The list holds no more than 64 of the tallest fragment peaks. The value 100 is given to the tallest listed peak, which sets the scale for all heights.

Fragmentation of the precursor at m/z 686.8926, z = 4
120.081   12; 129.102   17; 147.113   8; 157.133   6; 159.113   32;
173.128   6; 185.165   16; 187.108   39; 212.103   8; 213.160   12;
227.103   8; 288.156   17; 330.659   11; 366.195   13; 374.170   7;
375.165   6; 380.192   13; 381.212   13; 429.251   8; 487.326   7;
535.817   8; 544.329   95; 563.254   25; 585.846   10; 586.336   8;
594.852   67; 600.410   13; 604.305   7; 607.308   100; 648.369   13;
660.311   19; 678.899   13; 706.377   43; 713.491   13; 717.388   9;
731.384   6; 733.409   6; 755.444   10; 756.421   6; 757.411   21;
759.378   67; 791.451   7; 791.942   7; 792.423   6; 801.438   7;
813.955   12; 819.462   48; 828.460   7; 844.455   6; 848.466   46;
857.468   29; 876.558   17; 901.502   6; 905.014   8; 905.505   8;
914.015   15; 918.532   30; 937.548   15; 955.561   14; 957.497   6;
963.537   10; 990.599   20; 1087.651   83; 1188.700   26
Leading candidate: YRQDPVPTKPLFAISIVLVPEFSK
Conf.: almost certain
Modifications: none
Chemical formula: C131H206N30O34
Monoisotopic mass: 2743.5313 Da
Matched intensity: 49%
From protein: Phosphate acetyltransferase (Amuc_1428, B2UKX7)
Taxon: Akkermansia muciniphila
Residues the ladder does not order: Y1-D4, P7-A13, P20-E21, F22-S23
Interpreted peaks: 147.113: y1 +K; 381.212: y3 +FS; 607.308: y5 +PE; 706.377: y6 +V; 819.462: y7 +L; 918.532: y8 +V; 563.254: b4; 660.311: b5 +P; 330.659: b5++; 759.378: b6 +V; 380.192: b6++; 757.411: b13++; 813.955: b14++ +I; 857.468: b15++ +S; 914.015: b16++ +I; 963.537: b17++ +V; 129.102: y1-H2O; 901.502: y8-NH3; 848.466: b15-H2O++; 905.014: b16-H2O++; 905.505: b16-NH3++; 731.384: a6; 185.165: int IV-CO; 213.160: int IV; 227.103: int PE; 374.170: int PEF; 429.251: int PLFA; 120.081: imm. F

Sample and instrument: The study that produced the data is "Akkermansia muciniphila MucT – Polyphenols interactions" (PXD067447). Species sampled: Akkermansia muciniphila ATCC BAA-835. Recorded for this sample: strain: MucT (ATCC BAA-835); material: cells; medium: basal medium; treatment: vehicle control; time: 21 h. Protein digestion was performed with trypsin. Precursors were fragmented using HCD; instrument: Orbitrap Exploris 480.